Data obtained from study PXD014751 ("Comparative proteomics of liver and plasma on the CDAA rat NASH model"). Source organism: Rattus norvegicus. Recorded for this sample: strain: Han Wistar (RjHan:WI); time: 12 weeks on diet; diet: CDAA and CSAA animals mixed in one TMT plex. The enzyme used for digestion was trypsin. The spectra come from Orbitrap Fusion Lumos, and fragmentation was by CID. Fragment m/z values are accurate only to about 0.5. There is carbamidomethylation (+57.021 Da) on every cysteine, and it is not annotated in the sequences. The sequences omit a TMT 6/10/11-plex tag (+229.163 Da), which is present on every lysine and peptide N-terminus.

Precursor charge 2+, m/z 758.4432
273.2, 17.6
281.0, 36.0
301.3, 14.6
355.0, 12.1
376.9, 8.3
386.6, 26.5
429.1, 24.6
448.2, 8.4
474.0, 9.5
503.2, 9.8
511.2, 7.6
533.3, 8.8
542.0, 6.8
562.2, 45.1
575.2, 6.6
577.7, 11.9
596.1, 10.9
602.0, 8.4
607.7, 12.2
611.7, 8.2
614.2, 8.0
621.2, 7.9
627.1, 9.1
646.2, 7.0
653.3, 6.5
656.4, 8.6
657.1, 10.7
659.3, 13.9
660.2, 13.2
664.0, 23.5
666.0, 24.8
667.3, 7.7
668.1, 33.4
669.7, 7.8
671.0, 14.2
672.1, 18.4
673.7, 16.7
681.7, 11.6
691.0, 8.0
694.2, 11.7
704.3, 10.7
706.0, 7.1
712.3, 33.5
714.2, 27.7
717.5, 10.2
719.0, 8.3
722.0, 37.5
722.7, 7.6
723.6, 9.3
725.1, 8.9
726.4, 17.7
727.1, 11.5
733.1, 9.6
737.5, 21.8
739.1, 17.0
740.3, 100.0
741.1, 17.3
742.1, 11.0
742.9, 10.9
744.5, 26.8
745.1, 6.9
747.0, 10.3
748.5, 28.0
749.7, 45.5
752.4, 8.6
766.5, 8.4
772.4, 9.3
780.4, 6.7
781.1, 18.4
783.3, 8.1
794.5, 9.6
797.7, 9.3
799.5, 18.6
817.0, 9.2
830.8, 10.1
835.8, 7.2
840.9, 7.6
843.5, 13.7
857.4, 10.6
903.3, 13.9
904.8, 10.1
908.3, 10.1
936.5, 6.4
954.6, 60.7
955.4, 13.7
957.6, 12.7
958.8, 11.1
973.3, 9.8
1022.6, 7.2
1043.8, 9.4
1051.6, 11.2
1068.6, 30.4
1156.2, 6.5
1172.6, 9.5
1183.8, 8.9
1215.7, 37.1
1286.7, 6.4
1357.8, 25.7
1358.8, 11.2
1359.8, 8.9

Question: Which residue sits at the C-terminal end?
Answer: The residue is arginine (R).

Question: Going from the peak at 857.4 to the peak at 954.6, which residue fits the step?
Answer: A gap of 97.2 fits proline (P), residue mass 97.1.

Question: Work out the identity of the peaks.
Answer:
a1+: 273.2
b1+: 301.3
b2+: 448.2
b3+: 562.2
y7-NH3+: 656.4
b4+: 659.3
y8-H2O+: 726.4
y8+ or a5+: 744.5
prec-H2O++: 749.7
b5+: 772.4
b6+: 843.5
y9+: 857.4
y10-H2O+: 936.5
y10+: 954.6
y10+ M+1: 955.4
b8+: 957.6
y11-NH3+: 1051.6
y11+: 1068.6
b10+: 1183.8
y12+: 1215.7

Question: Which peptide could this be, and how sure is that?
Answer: AFNPLAGGLLTGR
Certainty: firm, 99%

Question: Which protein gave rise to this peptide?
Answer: Aldo-keto reductase family 7 member A3 (Akr7a3, P38918), residues 192 to 204.

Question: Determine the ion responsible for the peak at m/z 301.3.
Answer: The signal at m/z 301.3 is annotated b1+: the first residue (A), charge 1+.

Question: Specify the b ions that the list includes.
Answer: b1, b2, b3, b4, b5, b6, b8 and b10.